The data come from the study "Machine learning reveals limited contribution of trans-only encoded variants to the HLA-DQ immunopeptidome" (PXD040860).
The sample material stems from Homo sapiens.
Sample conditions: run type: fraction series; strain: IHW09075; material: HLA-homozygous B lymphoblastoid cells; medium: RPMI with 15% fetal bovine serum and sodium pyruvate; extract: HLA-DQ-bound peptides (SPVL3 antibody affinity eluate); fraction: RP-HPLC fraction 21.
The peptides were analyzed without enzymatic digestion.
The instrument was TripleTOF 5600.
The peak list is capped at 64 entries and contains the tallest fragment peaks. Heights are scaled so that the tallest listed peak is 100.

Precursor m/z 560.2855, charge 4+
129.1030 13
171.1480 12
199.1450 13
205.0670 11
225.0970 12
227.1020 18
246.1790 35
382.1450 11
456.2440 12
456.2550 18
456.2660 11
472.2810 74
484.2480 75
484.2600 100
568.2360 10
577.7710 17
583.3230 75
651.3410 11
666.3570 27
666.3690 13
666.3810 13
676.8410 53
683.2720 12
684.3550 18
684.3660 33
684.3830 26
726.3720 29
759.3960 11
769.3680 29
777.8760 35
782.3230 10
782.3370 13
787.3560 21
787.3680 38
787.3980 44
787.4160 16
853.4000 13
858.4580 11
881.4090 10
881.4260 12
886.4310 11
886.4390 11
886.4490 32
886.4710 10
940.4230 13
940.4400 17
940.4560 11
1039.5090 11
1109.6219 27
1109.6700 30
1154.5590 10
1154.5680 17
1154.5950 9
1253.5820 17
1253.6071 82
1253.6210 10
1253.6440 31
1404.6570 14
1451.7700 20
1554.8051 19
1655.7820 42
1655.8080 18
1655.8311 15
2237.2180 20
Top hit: RTPEVTCVVVDVSHEDPEVK (99%)
Elemental formula: C95H156N26O34S
Matched intensity: 64%
Bond coverage: 12 of 19
Neutral mass: 2237.113 Da
Stretches of unproven order: R1-E4, H14-D16, P17-E18, V19-K20
Annotation: 246.1790 -> y(2)+, 472.2810 -> y(4)+, 853.4000 -> y(7)+, 940.4400 -> y(8)+, 1039.5090 -> y(9)+, 1154.5590 -> y(10)+, 577.7710 -> y(10)++, 1253.6071 -> y(11)+, 676.8410 -> y(12)++, 1451.7700 -> y(13)+, 726.3720 -> y(13)++, 777.8760 -> y(14)++, 1655.7820 -> y(15)+, 484.2480 -> b(4)+, 583.3230 -> b(5)+, 684.3660 -> b(6)+, 787.3680 -> b(7)+, 886.4490 -> b(8)+, 129.1030 -> y(1)-H2O+, 666.3570 -> b(6)-H2O+, 769.3680 -> b(7)-H2O+, 484.2600 -> b(9)-H2O++, 684.3550 -> b(13)-H2O++, 456.2550 -> a(4)+, 858.4580 -> a(8)+, 171.1480 -> int VV-CO, 199.1450 -> int VV, 205.0670 -> int TC, 225.0970 -> int SH, 227.1020 -> int PE